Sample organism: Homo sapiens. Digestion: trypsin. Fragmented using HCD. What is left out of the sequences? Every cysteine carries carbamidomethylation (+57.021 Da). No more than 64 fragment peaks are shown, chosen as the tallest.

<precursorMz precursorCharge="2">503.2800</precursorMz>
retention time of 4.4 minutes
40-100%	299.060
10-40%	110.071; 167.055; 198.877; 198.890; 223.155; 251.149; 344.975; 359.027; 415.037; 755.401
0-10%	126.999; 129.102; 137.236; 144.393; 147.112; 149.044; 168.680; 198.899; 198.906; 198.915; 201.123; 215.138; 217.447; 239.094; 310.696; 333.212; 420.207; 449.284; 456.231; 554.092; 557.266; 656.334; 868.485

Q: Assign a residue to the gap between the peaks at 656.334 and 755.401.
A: Difference 99.067, in line with valine (V) (residue mass 99.068).

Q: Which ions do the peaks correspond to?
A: y1 +K (147.11), y4 +SGE (420.21), y5 +H (557.27), y6 +V (656.33), y7 +V (755.40), y8 +L (868.49), b2 +HL (251.15), b4 +VV (449.28), y1-H2O (129.10), a2 (223.16), imm(H) (110.07)

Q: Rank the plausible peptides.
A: HLVVHSGEK - good

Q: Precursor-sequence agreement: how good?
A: Taking 503.2774 as the calculated m/z, the error equals +5.1 ppm.

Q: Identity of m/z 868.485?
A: m/z 868.485, ion y8, the last 8 residues (LVVHSGEK), charge 1+.

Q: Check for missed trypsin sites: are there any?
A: None were missed.